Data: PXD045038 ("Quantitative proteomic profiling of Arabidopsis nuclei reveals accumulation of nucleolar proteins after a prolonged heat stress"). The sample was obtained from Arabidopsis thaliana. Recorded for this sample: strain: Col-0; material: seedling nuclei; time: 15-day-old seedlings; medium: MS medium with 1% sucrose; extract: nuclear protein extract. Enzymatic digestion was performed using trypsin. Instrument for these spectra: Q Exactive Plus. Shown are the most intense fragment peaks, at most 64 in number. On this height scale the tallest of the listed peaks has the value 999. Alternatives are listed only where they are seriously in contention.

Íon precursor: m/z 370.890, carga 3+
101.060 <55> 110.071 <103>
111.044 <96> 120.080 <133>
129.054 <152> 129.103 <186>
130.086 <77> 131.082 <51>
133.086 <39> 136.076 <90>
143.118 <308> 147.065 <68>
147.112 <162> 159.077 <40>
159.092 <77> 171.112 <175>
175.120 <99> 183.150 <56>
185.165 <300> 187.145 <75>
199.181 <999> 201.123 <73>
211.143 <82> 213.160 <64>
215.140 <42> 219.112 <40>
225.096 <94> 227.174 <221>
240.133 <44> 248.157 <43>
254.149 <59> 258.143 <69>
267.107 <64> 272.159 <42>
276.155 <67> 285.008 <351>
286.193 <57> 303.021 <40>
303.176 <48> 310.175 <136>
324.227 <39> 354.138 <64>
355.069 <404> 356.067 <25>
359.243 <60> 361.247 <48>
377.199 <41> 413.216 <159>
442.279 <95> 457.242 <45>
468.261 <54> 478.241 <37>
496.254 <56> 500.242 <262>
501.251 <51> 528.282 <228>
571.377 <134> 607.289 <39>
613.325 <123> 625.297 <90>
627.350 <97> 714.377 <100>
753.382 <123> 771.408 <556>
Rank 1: LLIGTLSHEK
Confidence in the match: 99%
Modifications: none
Share of listed intensity explained: 43%
Cleavages seen: 8 of 9
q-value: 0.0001
Observed mass: 1109.648 Da
Stretches of unproven order: none
Assignments: immonium H = 110.071, y1-H2O = 129.103, y1-NH3 = 130.086, y1 = 147.112, a2 = 199.181, b2 = 227.174, int IGT-H2O = 254.149, y2-H2O = 258.143, int IGT = 272.159, y2 = 276.155, int SHE = 354.138, y7-H2O^2+ = 377.199, y3 = 413.216, y4 = 500.242, y5 = 613.325, y6 = 714.377, y7-H2O = 753.382, y7 = 771.408